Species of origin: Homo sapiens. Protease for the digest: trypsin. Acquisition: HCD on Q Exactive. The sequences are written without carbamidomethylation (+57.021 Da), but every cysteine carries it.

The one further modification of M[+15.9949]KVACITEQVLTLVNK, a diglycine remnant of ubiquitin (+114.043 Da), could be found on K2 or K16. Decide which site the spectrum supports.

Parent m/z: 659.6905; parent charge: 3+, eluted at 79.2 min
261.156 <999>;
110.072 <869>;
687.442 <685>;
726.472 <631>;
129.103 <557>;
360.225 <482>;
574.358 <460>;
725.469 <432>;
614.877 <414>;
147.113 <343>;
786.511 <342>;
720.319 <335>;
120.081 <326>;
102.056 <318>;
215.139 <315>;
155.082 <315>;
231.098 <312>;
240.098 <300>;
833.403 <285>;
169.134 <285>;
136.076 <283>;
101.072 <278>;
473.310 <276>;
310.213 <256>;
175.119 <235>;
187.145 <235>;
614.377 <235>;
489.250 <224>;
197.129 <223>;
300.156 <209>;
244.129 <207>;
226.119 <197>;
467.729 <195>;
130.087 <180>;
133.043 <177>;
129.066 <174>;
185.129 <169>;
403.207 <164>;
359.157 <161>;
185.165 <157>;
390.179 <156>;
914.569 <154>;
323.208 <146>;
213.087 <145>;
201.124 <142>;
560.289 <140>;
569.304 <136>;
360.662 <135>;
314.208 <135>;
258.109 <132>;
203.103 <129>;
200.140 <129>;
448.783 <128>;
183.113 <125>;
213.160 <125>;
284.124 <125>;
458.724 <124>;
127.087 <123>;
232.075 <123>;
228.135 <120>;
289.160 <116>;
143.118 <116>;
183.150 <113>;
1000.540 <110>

Agreement with y3 at 360.225, y5 at 574.358 and y6 at 687.442 is found for K2 but not for K16. With the modification at K2, the peptide reads M[+15.9949]K[+114.0429]VACITEQVLTLVNK.

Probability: 0.99
Peaks accounted for: 101.072: Imm-Q, 102.056: Imm-E, 129.103: y1-H2O, 130.087: y1-NH3, 133.043: Imm-C(cam), 147.113: y1, 244.129: y2-NH3, 261.156: y2, 314.208: int(VLT), 359.157: int(TEQ), 360.225: y3, 360.662: b5++, 390.179: b2, 448.783: y8-H2O++, 458.724: b7-H2O++, 467.729: b7++, 473.310: y4, 489.250: b3, 560.289: b4, 574.358: y5, 687.442: y6, 720.319: b5, 786.511: y7, 833.403: b6, 914.569: y8